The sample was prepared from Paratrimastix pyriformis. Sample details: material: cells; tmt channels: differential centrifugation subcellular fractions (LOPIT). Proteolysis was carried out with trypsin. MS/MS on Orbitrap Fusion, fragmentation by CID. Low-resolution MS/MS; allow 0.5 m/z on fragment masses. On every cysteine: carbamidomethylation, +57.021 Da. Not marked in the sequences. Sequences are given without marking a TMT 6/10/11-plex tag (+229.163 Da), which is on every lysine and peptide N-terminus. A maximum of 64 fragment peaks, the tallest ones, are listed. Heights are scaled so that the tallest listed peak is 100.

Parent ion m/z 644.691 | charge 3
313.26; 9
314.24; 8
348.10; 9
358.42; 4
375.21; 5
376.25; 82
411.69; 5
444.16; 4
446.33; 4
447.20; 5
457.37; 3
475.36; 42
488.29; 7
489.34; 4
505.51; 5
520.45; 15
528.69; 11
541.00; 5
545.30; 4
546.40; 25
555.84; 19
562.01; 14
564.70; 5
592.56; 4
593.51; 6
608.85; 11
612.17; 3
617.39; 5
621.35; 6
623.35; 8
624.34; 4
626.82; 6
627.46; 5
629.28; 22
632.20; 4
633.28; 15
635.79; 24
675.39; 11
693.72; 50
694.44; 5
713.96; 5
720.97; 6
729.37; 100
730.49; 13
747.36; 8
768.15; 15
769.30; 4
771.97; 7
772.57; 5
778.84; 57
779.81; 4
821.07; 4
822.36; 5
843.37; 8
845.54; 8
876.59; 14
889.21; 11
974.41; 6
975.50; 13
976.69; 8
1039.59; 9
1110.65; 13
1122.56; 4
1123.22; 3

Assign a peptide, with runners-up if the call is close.
LYQIEYAM(ox)EAVK
Est. probability: 99%

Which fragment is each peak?
- y1, 376.25
- y2, 475.36
- y3, 546.40
- y4, 675.39
- y6 2+, 447.20
- y7 2+, 528.69
- y8 2+, 593.51
- y10 2+, 713.96
- b5, 876.59
- b6, 1039.59
- b6 2+, 520.45
- b7, 1110.65
- b7 2+, 555.84
- b8 2+, 629.28
- b9 2+, 693.72
- b10 2+, 729.37
- b11 2+, 778.84
- y2-H2O, 457.37
- b2-H2O, 488.29
- b3-NH3, 617.39